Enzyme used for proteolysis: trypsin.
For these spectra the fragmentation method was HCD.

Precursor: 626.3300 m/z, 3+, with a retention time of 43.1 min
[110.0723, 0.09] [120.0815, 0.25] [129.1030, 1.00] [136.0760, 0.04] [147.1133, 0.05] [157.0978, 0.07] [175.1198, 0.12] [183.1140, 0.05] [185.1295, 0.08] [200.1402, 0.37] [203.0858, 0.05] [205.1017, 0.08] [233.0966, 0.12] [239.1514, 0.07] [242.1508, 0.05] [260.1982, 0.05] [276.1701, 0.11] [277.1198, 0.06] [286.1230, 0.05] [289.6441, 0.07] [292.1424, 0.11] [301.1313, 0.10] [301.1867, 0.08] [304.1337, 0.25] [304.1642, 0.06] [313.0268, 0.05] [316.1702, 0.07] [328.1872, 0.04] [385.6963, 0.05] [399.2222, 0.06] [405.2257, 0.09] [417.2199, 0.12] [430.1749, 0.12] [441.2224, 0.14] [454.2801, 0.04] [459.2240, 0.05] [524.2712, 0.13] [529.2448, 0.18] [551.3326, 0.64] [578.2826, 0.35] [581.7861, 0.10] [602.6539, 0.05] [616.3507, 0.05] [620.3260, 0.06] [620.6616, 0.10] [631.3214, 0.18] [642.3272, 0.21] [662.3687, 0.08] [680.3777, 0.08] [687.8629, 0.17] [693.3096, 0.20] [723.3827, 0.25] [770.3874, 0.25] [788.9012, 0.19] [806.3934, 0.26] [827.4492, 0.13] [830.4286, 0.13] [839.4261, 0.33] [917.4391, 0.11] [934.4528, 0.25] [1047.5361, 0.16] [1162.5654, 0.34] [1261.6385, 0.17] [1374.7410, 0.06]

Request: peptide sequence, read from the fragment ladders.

Precursor m/z 626.3300, charge 3+, neutral mass 1875.968 Da.

Starting from water plus a proton (19.018), the y series reads from the C-terminus:
y1 175.1198: +156.1020 = R
y2 304.1642: +129.0444 = E
y3 441.2224: +137.0582 = H
y4 578.2826: +137.0602 = H
y5 693.3096: +115.0270 = D
y6 806.3934: +113.0838 = L/I
y7 934.4528: +128.0594 = Q
y8 1047.5361: +113.0833 = L/I
y9 1162.5654: +115.0293 = D
y10 1261.6385: +99.0731 = V
MH+ exceeds the last y ion by 615.34, corresponding to a stretch of undetermined residues

The b series goes from the N-terminus, and its starting value is a proton (1.007):
b2 200.1402: +199.1329 = maybe A + K; order not shown
b3 301.1867: +101.0465 = T
b? 616.3507: +315.1640 = a stretch of undetermined residues

Together the steps give [gap 199.1329]T[gap 315.1640]VDLQLDHHER, with each open stretch written as its mass. L stands for leucine or isoleucine, which have the same mass.

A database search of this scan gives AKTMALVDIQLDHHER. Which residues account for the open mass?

AK accounts for the 199.1329 gap (calc. 199.132).
MAL accounts for the 315.1640 gap (calc. 315.162).
The peptide's calculated mass is 1875.963 Da.

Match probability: 0.99
Fragment assignments: {"y1": 175.1198, "y2": 304.1642, "y3": 441.2224, "y4": 578.2826, "y4^2": 289.6441, "y5": 693.3096, "y6": 806.3934, "y7": 934.4528, "y8": 1047.5361, "y8^2": 524.2712, "y9": 1162.5654, "y9^2": 581.7861, "y10": 1261.6385, "y10^2": 631.3214, "y11^2": 687.8629, "y12^2": 723.3827, "y13^2": 788.9012, "y14^2": 839.4261, "y15^3": 602.6539, "b2": 200.1402, "b3": 301.1867, "b6": 616.3507, "b2-NH3": 183.1140, "p-H2O^3": 620.3260, "p-NH3^3": 620.6616, "int(AL)": 185.1295, "int(MA)": 203.0858, "int(TM-CO)": 205.1017, "int(TM)": 233.0966, "int(IQ)": 242.1508, "int(TMA-H2O)": 286.1230, "int(TMA)": 304.1337, "int(MAL)": 316.1702, "int(LVD)": 328.1872, "int(ALVD)": 399.2222, "int(TMAL)": 417.2199, "imm. H": 110.0723}